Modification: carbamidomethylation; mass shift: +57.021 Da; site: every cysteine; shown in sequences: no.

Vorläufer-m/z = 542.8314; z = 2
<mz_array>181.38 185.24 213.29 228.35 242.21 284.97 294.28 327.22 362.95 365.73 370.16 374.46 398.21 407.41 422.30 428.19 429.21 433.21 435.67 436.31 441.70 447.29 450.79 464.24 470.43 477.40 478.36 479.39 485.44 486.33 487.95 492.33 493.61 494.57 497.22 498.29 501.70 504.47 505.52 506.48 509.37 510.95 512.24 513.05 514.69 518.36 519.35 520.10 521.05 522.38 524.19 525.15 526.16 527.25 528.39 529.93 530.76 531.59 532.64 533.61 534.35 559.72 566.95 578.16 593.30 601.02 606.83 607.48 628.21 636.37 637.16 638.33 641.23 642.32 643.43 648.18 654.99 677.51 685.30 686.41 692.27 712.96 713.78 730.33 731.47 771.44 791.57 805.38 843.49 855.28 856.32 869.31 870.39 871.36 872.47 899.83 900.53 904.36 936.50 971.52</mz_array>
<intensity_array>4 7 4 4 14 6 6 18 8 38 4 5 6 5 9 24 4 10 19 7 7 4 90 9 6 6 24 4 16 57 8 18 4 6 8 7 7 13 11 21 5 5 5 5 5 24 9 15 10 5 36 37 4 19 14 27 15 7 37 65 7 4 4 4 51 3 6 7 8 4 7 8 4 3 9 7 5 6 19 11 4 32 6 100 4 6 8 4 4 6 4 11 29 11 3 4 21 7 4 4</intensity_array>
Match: LAGLHDAILR(+6)
ID confidence: confident
PTMs: a heavy SILAC label on R10
Chemical formula: C42[13C]6H83N15O13
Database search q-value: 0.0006
Species: Mus musculus
Precursor neutral mass: 1083.648 Da
Residues the ladder does not order: L9-R10
What each peak is:
y2	294.28
y3	407.41
y4	478.36
y5	593.30
y6	730.33
y6^2	365.73
y7	843.49
y7^2	422.30
y8	900.53
y8^2	450.79
y9	971.52
y9^2	486.33
b2	185.24
b3	242.21
b5	492.33
b8	791.57
a4	327.22
precursor-H2O^2	533.61
y4 M+1	479.39
y6 M+1	731.47

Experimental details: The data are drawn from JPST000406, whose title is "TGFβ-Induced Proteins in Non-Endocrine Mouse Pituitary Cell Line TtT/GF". The sample was sourced from Mus musculus. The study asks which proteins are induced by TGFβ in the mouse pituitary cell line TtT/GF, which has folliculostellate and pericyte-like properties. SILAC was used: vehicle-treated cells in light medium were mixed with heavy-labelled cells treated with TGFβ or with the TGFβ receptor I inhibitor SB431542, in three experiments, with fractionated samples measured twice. Proteins were digested with trypsin. The instrument in this experiment was LTQ Orbitrap. The fragment scans are low resolution (about ±0.5 m/z).